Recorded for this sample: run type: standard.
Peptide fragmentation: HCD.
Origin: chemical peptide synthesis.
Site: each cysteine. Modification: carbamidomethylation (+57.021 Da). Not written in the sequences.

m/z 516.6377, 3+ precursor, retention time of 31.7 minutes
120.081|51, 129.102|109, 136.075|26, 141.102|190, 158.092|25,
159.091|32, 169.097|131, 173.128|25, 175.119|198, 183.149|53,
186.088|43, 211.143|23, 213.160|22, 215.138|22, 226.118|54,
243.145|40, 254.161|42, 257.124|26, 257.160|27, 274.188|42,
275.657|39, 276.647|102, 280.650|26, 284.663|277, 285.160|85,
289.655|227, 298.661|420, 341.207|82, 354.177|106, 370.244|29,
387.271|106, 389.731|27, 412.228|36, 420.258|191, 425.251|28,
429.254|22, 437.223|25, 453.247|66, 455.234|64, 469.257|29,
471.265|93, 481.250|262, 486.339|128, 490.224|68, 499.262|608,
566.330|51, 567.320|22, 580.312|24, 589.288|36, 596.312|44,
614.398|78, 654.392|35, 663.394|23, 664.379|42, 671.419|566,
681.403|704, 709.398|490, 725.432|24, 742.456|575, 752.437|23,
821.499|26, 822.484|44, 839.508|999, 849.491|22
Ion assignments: y1 +R (175.119); y2 +V (274.188); y3 +L (387.271); y4 +V (486.339); y5 +Q (614.398); y6 +G (671.419); y7 +A (742.456); y8 +P (839.508); y8^2+ (420.258); b2 +PR (254.161); b4 +GT (412.228); b5 +S (499.262); b6 +P (596.312); b6^2+ (298.661); b7 +L (709.398); y1-NH3 (158.092); y2-NH3 (257.160); y3-NH3 (370.244); y6-NH3 (654.392); y7-NH3 (725.432); y8-NH3 (822.484); b5-H2O (481.250); b6-H2O^2+ (289.655); a5 (471.265); a7 (681.403); internal PA-CO (141.102); internal PA (169.097); internal PL-CO (183.149); internal GQ (186.088); internal PL (211.143); internal VL (213.160); internal PAG (226.118); internal AGQ (257.124); internal PAGQ (354.177); internal PAGQV (453.247); internal PAGQVL (566.330)
Candidate peptides: {"PRGTSPLPAGQVLVR": "99%"}
Molecular formula: C68H118N22O19
Monoisotopic mass: 1546.8944 Da
Bond coverage: 12 of 14
Observed mass: 1546.891 Da